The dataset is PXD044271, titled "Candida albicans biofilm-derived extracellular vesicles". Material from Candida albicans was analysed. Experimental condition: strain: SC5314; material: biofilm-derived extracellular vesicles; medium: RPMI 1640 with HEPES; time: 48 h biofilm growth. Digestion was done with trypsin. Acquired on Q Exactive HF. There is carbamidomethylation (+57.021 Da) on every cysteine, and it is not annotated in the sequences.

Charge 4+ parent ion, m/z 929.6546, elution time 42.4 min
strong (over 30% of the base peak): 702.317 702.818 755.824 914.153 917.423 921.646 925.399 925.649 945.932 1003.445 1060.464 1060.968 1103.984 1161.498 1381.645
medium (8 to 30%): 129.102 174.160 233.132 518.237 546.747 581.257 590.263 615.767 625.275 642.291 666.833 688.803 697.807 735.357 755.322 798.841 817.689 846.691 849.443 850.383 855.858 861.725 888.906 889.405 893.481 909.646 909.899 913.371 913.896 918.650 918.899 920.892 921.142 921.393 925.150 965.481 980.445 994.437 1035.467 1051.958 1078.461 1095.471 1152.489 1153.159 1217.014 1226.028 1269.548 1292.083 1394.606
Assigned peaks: 129.102 = y1-H2O | 233.132 = a2 | 518.237 = b9 2+ | 546.747 = b10 2+ | 581.257 = b11-H2O 2+ | 590.263 = b11 2+ | 666.833 = y11 2+ | 688.803 = b13-H2O 2+ | 697.807 = b13 2+ | 735.357 = b6 | 850.383 = b7 | 888.906 = y16 2+ | 889.405 = b8-H2O | 893.481 = y8 | 917.423 = y17 2+ | 925.150 = parent-NH3 4+ | 925.399 = parent-NH3 4+ M+1 | 925.649 = parent-NH3 4+ M+2 | 945.932 = y18 2+ | 994.437 = y19-H2O 2+ | 1003.445 = y19 2+ | 1035.467 = b9 | 1051.958 = y20-NH3 2+ | 1060.464 = y20 2+ | 1060.968 = y20 2+ M+1 | 1095.471 = y21-NH3 2+ | 1103.984 = y21 2+ | 1152.489 = y22-NH3 2+ | 1161.498 = b11-H2O | 1394.606 = b13
Sequences that fit: {"M[+15.9949]ISHLHDGQGSSQNSNN[+0.9840]GGGGSQDYFERPTSGTFK with an M+1 precursor": 0.80, "M[+15.9949]ISHLHDGQGSSQNSN[+0.9840]NGGGGSQDYFERPTSGTFK with an M+1 precursor": 0.05}
Protein: Probable circularly permuted 1,3-beta-glucanase TOS1 (TOS1, A0A1D8PJA8) | Position in protein: 388-422 | Organism: Candida albicans | Neutral mass: 3714.589 Da (M+1 peak)